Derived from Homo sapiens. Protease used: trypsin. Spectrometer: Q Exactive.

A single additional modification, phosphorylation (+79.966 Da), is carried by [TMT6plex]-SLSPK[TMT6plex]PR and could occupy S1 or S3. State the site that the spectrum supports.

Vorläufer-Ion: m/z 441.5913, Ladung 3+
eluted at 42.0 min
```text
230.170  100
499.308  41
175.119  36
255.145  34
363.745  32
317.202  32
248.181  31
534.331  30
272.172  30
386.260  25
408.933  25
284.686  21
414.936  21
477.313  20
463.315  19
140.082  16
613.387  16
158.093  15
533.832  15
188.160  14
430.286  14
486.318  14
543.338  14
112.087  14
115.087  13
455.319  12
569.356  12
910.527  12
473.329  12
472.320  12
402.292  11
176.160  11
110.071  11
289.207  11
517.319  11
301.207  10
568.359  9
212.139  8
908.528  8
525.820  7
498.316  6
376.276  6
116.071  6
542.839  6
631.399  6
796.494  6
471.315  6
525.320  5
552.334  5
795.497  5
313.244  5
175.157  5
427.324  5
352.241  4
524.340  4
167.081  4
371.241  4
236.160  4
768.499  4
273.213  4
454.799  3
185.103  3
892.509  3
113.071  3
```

The modification is assigned to S3: [TMT6plex]-SLS[Phospho]PK[TMT6plex]PR. Ion(s) b1 at 317.202 and b2 at 430.286: match for S3, no match for S1.

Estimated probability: 99%
Annotated peaks: 112.087 imm R-17; 158.093 y1-17; 175.119 y1; 230.170 whole tag; 255.145 y2-17; 272.172 y2; 289.207 a1; 317.202 b1; 363.745 y4^2+; 402.292 a2; 408.933 prec-98^3+; 430.286 b2; 454.799 y6-98^2+; 477.313 b5-98^2+; 499.308 b3-98; 795.497 y5-98